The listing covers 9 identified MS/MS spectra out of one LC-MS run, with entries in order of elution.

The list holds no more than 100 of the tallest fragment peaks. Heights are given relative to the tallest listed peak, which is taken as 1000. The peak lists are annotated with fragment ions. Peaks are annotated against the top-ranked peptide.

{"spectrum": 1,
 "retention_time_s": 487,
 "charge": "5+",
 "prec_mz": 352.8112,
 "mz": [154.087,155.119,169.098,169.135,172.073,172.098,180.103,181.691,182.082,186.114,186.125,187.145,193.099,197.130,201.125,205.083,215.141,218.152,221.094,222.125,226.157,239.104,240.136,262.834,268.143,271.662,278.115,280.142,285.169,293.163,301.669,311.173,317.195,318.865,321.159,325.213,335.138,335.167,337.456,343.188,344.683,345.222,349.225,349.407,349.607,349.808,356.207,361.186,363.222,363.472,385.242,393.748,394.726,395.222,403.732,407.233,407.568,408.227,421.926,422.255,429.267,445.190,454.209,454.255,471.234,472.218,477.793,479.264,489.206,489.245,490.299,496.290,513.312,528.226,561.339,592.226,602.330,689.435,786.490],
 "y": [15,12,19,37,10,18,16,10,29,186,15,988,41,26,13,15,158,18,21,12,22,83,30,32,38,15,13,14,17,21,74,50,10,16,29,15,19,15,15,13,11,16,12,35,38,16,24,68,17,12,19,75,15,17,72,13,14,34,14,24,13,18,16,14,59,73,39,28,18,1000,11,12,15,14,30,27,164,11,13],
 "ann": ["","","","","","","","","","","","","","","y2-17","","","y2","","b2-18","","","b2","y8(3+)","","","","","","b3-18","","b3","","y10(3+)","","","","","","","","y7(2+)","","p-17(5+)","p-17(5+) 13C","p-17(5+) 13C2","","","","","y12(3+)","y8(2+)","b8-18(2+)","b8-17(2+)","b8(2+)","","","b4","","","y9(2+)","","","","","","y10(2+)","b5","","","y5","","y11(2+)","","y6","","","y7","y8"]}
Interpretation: [Gln->pyro-Glu]-QKAPAQKAPAPKASGKKA [90%]

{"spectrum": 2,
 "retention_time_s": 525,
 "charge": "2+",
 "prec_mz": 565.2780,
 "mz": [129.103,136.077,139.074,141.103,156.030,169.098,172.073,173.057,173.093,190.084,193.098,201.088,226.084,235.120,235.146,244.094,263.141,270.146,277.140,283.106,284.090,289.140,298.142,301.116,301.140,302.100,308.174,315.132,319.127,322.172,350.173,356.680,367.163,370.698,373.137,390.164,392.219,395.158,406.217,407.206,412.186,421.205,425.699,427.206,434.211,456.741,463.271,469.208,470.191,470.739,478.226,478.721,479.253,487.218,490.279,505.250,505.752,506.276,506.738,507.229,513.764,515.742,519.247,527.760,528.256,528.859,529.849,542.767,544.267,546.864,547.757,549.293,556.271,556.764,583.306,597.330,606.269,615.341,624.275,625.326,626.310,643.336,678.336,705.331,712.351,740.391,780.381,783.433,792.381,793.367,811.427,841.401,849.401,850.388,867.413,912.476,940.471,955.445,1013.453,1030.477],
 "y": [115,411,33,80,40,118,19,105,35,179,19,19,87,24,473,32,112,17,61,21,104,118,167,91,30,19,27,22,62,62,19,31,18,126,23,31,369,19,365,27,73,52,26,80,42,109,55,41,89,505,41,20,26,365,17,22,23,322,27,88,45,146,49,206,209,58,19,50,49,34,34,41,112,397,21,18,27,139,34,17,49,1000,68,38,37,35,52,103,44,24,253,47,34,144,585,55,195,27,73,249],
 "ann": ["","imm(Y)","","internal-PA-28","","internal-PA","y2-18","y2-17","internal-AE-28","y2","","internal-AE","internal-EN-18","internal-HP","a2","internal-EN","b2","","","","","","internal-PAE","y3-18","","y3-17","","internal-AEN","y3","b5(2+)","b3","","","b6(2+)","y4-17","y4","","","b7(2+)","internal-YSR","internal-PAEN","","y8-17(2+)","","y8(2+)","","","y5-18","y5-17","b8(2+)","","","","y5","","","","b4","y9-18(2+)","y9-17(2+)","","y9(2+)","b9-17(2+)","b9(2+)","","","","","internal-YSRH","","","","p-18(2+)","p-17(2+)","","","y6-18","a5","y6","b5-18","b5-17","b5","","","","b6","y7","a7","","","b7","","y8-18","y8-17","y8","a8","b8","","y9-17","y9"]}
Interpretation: VYSRHPAENG [99%]

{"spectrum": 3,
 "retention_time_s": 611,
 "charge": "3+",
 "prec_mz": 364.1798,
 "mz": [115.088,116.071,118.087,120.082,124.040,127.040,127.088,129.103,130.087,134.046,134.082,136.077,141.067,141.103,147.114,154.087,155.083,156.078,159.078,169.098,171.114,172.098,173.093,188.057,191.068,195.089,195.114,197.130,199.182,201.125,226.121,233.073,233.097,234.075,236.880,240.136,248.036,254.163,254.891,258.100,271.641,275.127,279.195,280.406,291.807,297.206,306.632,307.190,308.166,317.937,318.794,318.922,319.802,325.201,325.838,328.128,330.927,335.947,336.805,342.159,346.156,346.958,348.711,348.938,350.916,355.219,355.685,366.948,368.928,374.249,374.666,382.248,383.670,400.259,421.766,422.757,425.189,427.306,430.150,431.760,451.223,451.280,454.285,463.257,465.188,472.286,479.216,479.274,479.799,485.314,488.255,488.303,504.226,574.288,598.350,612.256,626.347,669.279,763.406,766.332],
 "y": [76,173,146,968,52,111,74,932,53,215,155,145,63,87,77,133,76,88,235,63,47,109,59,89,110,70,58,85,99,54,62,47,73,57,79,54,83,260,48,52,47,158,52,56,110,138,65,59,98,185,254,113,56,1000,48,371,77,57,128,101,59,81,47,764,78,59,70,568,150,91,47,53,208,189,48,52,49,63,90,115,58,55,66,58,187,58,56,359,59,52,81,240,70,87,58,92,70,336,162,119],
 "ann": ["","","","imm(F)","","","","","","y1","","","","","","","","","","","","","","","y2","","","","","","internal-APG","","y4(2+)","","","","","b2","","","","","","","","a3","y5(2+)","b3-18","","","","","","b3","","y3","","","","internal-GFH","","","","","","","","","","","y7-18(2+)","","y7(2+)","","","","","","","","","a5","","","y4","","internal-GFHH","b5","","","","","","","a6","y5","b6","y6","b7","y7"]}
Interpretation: RPAPGFHHGD [99%]

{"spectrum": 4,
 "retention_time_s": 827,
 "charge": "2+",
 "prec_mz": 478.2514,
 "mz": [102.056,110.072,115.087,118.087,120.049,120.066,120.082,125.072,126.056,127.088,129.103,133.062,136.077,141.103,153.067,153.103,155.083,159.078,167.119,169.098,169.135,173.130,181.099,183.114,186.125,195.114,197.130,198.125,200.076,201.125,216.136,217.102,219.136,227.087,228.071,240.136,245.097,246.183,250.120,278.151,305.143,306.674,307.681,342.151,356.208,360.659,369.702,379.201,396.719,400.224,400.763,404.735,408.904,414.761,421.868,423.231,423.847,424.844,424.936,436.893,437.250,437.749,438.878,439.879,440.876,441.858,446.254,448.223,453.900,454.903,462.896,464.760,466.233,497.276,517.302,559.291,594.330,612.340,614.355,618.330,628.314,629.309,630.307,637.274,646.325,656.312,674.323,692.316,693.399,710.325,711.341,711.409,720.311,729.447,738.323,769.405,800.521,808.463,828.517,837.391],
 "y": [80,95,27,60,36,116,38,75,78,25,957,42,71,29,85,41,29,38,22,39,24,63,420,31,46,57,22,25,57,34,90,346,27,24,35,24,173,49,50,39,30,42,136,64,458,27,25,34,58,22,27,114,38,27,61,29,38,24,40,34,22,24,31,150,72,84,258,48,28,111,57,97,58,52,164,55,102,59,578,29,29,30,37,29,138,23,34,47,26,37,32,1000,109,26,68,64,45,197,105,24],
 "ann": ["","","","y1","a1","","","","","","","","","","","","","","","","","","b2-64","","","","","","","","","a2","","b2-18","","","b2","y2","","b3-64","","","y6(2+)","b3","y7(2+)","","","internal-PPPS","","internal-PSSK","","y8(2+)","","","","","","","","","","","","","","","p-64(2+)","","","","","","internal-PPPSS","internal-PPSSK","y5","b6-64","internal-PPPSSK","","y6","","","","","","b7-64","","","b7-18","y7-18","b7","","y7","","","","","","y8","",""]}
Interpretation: M[Oxidation]PPPPSSKV [99%]

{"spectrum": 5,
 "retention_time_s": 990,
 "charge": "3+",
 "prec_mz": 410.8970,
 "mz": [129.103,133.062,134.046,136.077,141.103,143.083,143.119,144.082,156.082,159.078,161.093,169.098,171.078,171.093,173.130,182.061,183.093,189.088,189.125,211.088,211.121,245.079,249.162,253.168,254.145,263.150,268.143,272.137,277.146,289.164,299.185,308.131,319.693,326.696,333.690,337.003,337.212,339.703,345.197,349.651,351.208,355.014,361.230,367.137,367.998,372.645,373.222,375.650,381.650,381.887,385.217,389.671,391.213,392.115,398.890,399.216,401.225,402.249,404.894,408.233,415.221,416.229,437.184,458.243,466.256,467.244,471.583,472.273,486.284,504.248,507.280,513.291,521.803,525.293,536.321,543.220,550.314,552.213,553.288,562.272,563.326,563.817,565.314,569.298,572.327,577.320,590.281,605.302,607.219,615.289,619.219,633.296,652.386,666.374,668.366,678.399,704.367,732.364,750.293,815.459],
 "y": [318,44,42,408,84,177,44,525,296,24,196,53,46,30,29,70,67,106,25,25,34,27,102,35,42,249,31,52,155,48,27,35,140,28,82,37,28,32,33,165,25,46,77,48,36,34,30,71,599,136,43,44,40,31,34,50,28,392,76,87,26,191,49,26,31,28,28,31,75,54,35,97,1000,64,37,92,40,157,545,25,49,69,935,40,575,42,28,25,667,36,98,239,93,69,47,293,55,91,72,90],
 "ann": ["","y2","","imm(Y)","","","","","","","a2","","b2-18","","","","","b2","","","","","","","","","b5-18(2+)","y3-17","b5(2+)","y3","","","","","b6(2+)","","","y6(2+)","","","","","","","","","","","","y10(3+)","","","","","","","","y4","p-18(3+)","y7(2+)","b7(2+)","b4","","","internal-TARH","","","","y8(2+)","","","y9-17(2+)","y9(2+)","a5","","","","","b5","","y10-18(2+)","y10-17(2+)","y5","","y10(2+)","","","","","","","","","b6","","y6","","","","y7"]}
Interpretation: STARHLYLRGG [99%]

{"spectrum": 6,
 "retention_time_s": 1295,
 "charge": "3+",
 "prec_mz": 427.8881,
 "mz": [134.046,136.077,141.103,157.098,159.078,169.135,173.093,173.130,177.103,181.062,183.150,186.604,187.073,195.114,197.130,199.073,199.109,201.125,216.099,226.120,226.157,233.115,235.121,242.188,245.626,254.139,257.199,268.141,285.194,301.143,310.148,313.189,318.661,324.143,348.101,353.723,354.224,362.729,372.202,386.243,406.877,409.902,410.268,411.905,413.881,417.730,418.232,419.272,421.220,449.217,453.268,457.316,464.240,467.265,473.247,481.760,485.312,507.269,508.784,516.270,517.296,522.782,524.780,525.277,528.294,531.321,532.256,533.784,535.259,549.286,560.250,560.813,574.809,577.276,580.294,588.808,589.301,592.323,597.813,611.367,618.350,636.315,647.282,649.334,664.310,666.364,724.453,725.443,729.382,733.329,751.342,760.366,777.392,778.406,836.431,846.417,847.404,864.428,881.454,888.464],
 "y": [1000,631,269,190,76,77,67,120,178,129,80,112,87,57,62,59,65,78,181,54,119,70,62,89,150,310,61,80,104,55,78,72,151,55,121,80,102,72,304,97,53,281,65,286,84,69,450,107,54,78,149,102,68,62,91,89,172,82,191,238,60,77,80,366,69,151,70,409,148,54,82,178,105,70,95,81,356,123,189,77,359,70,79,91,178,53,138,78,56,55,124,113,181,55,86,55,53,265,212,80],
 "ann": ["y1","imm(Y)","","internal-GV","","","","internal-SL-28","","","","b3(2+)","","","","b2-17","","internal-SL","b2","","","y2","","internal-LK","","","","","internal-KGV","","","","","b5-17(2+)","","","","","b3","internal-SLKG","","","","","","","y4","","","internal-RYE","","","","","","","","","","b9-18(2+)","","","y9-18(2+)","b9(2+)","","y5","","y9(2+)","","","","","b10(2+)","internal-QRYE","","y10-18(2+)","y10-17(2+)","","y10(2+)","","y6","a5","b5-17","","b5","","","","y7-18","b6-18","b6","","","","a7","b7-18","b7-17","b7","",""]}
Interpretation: SQRYESLKGVD [99%]

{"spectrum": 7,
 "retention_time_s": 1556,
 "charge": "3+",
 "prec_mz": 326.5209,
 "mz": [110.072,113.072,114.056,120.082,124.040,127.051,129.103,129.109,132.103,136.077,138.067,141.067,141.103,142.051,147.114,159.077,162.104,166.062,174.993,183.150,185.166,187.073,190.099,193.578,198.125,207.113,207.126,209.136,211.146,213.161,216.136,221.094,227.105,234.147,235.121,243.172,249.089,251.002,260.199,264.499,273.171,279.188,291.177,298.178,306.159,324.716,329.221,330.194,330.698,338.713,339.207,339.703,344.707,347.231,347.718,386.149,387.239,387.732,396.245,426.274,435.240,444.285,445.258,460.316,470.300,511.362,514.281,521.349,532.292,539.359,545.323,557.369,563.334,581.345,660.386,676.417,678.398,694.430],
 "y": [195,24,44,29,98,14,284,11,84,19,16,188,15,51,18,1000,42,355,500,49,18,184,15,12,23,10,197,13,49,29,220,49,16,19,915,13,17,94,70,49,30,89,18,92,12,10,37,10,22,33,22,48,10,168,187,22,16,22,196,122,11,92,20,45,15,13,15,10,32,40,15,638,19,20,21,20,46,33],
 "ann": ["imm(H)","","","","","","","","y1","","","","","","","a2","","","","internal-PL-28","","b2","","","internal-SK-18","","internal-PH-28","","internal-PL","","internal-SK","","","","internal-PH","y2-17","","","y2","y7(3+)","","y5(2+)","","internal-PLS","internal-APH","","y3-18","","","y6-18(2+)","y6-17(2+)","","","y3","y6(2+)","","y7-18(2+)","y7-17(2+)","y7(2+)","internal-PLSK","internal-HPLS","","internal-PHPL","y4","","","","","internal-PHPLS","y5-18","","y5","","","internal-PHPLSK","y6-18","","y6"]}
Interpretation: DAPHPLSKI [99%]

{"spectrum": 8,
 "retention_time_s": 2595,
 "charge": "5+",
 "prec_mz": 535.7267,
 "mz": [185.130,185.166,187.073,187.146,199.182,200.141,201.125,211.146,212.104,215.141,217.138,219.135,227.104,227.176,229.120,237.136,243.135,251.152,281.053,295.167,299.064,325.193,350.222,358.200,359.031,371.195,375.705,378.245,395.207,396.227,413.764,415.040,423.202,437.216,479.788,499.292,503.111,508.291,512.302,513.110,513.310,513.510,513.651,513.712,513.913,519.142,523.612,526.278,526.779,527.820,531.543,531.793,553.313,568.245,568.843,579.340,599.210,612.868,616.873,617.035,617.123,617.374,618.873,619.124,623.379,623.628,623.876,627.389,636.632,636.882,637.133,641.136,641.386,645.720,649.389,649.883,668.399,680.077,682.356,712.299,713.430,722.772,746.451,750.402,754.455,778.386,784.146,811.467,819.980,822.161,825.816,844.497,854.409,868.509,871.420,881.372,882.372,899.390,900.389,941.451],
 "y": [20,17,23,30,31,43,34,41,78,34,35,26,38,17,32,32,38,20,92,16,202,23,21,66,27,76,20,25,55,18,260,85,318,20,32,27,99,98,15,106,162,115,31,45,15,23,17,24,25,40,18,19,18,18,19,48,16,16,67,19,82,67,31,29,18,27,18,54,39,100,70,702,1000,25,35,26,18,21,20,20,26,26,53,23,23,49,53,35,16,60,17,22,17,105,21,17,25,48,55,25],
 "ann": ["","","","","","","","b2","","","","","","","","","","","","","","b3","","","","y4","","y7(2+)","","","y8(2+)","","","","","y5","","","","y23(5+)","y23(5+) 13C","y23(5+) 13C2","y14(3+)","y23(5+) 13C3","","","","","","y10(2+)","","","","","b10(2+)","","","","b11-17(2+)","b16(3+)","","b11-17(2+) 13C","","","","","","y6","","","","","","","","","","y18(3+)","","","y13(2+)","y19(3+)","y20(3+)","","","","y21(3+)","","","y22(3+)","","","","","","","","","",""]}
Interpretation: IPNLAKKLEEIKKDLDAKKKPPSA [99%]

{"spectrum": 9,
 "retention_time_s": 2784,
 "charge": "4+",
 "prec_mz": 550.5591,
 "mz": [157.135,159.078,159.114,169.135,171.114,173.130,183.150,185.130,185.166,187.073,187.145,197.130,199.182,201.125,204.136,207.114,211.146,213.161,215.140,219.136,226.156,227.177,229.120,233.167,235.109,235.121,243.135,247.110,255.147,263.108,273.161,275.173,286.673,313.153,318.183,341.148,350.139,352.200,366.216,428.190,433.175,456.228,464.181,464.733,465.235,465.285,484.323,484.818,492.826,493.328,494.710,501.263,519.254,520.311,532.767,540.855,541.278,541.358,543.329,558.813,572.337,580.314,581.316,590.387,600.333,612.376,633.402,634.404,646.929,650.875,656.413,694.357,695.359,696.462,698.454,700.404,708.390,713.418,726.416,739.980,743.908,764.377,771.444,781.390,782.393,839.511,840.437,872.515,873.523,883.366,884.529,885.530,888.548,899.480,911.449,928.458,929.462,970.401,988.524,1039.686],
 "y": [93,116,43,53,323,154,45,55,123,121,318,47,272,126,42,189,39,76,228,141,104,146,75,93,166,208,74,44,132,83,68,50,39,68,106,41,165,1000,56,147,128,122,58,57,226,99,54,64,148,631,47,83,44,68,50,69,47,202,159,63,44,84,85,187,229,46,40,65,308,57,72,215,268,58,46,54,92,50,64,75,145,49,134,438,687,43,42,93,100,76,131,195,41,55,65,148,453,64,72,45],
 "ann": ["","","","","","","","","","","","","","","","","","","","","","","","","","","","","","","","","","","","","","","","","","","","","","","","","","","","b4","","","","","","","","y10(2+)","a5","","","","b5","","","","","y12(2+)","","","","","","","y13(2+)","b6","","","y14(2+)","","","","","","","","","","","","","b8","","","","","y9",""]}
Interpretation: VRMNVLADALKSINNAEKRG [90%]

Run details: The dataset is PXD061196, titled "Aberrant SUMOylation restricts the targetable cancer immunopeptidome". Sample origin: Homo sapiens. Sample conditions: strain: Karpas-1106P; material: cells (cell line); health: primary mediastinal large B-cell lymphoma; extract: HLA class-I bound peptides (W6/32 immunopurification). Protease: none. The mass spectrometer used was Q Exactive, with HCD as the fragmentation method.